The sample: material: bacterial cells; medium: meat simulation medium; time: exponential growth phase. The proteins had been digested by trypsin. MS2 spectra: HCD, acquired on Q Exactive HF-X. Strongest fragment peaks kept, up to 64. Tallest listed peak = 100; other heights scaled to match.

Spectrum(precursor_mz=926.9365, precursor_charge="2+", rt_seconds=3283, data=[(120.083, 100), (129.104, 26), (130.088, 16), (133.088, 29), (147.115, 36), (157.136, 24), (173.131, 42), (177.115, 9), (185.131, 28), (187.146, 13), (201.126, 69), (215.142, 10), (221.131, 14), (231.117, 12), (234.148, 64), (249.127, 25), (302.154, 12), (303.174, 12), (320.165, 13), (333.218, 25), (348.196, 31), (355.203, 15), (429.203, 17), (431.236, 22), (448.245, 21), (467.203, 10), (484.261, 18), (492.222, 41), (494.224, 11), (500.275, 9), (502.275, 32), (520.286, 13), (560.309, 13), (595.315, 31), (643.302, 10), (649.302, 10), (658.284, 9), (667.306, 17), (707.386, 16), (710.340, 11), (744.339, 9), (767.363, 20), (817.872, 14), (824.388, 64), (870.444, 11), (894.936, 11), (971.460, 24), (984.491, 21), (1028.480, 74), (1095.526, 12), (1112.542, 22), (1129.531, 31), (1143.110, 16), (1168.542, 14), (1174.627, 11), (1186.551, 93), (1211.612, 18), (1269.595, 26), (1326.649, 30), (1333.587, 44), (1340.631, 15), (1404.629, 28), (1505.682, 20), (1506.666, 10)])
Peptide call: SLFTAM(+15.99)GTGFGGDFDVSK
Posterior probability: 99%
Mods: oxidation on M6; Chemical formula: C82H121N19O28S; Monoisotopic mass: 1851.8349 Da; Error: +12.7 ppm; Matched intensity: 71%; Bond coverage: 16 of 17
Labelled peaks: 120.08 [Imm-F]; 1186.55 [y12]; 1028.48 [y10]; 201.13 [b2]; 234.15 [y2]; 824.39 [y8]; 1333.59 [y13]; 173.13 [a2]; 147.12 [y1]; 502.28 [b5-H2O]; 1129.53 [y11]; 595.32 [y5]; 348.20 [b3]; 1404.63 [y14]; 129.10 [y1-H2O]; 1269.60 [y13-CH4SO]; 333.22 [y3]; 249.13 [int(FT)]; 971.46 [y9]; 431.24 [b4-H2O]; 448.25 [y4]; 767.36 [y7]; 1505.68 [y15]; 130.09 [y1-NH3]; 1340.63 [y14-CH4SO]; 221.13 [int(FT-CO)]; 1168.54 [y12-H2O]; 817.87 [y16-H2O²⁺]; 520.29 [b5]; 320.17 [int(FTA)]; 302.15 [int(FTA-H2O)]; 231.12 [int(FT-H2O)]; 894.94 [prec-CH4SO²⁺]; 710.34 [y6]; 467.20 [int(FTAM(+15.99))]; 744.34 [y15-H2O²⁺]
Apparently also in the isolation window: ALEDVDVQNYFGNIEK (2+, m/z 927.47): 185.13 [b2]; 429.20 [b4]; 560.31 [y5]; 643.30 [b6]; 707.39 [y6]; 870.44 [y7]; 984.49 [y8]; 1326.65 [y11]